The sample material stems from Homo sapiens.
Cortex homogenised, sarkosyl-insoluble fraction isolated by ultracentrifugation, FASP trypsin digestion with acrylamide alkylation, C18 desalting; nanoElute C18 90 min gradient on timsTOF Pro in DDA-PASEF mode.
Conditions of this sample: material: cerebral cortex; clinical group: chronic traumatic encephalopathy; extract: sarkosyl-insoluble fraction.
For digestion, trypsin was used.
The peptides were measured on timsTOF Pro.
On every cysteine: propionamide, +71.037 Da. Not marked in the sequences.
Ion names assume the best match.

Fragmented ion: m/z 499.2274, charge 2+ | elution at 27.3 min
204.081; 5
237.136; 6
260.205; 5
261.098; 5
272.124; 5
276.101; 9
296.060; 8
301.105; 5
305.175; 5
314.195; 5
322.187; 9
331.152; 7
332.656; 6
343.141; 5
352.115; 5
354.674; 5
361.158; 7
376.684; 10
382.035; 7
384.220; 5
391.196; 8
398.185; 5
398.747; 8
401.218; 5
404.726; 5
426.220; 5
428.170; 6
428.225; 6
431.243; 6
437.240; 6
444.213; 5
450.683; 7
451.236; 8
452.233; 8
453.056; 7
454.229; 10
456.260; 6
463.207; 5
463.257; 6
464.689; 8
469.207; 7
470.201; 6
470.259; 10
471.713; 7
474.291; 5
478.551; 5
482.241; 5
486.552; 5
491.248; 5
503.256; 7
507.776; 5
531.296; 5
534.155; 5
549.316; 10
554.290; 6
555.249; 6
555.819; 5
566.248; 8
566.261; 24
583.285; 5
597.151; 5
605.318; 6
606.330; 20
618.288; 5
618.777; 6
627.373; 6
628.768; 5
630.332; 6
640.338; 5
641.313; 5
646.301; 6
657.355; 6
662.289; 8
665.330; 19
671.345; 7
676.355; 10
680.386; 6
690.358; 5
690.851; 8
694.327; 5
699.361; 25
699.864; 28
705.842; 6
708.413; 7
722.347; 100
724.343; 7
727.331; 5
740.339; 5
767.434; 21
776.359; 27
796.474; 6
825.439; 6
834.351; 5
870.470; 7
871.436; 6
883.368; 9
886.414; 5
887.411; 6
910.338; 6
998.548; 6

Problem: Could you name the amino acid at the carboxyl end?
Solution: Residue: arginine (R).

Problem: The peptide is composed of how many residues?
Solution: 8 residues in total.

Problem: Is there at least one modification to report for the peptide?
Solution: Negative.

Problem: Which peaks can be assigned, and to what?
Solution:
m/z 272.124: int. GVD
m/z 276.101: b2
m/z 322.187: y2
m/z 451.236: y3
m/z 566.261: y4
m/z 665.330: y5
m/z 722.347: y6

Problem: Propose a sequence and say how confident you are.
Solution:
- TCGVDEFR: 0.99

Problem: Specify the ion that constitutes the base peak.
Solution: The annotation at m/z 722.347 is y6, which stands for the last 6 residues (GVDEFR), charge 1+.

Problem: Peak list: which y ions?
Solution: y2, y3, y4, y5 and y6.

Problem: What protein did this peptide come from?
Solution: Prolow-density lipoprotein receptor-related protein 1 (LRP1, Q07954), residues 3493 to 3500.

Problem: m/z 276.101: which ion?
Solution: m/z 276.101 corresponds to b2, i.e. the first 2 residues (TC), charge 1+.